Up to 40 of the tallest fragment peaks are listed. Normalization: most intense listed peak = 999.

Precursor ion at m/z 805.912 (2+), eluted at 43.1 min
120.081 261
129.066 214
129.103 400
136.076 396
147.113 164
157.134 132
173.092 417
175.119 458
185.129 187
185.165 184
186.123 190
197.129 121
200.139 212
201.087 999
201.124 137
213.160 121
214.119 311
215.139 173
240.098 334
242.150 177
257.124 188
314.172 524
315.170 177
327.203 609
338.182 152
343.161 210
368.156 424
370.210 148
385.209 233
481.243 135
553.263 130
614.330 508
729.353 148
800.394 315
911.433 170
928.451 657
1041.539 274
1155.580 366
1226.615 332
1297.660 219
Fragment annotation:
mz,ion
175.12,y1
338.18,y2
614.33,y4
729.35,y5
800.39,y6
928.45,y7
1041.54,y8
1155.58,y9
1226.62,y10
1297.66,y11
201.09,b2
314.17,b3
385.21,b4
911.43,y7-NH3
553.26,b6-NH3
173.09,a2
157.13,internal IA-CO
185.13,internal IA
242.15,internal IQ
257.12,internal AAN
370.21,internal IAAN
136.08,immonium Y
Putative IDs:
- AEIAANIQADYLYR (confidence 99%)
Modifications: none
Formula: C72H111N19O23
Backbone bonds with an ion: 11 of 13
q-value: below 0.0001
Source protein: NADH dehydrogenase [ubiquinone] iron-sulfur protein 8, mitochondrial (Ndufs8, Q8K3J1)
Residues: 199-212
Taxon: Mus musculus
Neutral mass: 1609.809 Da
Order not fixed by the main ion series: A1-E2, Y11-L12

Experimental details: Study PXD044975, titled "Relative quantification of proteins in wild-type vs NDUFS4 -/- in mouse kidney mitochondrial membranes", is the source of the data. The sample is from Mus musculus. Conditions of this sample: material: kidney mitochondrial membranes; genotype: wild type; health: healthy; time: age 4-5 weeks. The sample was digested using trypsin. Spectra from Q Exactive HF, fragmentation method HCD.